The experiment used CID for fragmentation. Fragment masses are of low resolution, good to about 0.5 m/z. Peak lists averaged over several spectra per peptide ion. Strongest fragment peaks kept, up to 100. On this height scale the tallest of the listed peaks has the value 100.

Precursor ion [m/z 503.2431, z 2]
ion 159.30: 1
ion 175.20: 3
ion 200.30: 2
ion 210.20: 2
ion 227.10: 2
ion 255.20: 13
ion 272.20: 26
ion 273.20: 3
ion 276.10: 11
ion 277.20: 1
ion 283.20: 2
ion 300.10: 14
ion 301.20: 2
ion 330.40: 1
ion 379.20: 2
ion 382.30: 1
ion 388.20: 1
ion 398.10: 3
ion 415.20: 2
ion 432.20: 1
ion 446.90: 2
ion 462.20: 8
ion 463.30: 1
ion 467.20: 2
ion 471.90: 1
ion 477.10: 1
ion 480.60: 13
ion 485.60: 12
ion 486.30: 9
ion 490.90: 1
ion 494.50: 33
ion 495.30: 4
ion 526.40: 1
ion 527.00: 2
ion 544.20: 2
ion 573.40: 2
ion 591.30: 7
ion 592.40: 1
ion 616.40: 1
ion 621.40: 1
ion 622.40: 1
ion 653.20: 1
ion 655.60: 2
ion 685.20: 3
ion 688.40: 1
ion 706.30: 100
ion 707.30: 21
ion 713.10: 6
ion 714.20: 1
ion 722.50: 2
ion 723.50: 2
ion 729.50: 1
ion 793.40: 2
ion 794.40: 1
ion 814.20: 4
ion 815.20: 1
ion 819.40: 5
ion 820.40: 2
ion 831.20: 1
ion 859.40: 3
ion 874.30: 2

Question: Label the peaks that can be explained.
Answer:
ion	m/z
y1	175.20
a2	272.20
y2	276.10
b2-NH3	283.20
b2	300.10
b3	415.20
y3	462.20
y3 isotope	463.30
precursor-H2O^2	494.50
b4	544.20
y4	591.30
y4 isotope	592.40
y5	706.30
y5 isotope	707.30
y6	819.40
y6 isotope	820.40

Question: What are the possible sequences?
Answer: WIDEWTR
Confidence: 99%

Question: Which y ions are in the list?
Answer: y1, y2, y3, y4, y5 and y6.

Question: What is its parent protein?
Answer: UDP-glucuronosyltransferase 2B1 (Ugt2b1, P09875), residues 93 to 99.

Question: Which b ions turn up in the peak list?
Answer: b2, b3 and b4.